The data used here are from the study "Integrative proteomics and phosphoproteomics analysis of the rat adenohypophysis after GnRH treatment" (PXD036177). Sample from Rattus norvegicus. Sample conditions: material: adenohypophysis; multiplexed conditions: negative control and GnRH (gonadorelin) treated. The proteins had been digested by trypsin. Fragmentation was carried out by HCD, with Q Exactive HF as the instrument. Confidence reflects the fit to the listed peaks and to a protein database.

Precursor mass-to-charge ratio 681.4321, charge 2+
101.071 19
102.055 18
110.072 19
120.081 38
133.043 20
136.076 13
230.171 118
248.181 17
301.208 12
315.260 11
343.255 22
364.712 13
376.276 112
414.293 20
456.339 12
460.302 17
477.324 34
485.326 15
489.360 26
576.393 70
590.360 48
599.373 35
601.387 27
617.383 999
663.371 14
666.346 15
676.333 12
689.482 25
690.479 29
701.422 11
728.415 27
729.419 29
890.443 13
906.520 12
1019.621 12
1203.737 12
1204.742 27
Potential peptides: {"(tmt)-LIGFTPGAK(tmt)": 0.85}
Calculated monoisotopic mass: 1360.8484 Da; Mass error: +0.9 ppm; Matched intensity: 18%; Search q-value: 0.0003; Measured neutral mass: 1360.850 Da; Order taken from the database: G3-T5, P6-A8
Ion assignments: 376.276 is y1 +K(tmt), 601.387 is y4 +PGA, 906.520 is y7 +GFT, 343.255 is b1 +(tmt)-L, 456.339 is b2 +I, 315.260 is a1, 120.081 is immonium F, 230.171 is intact tag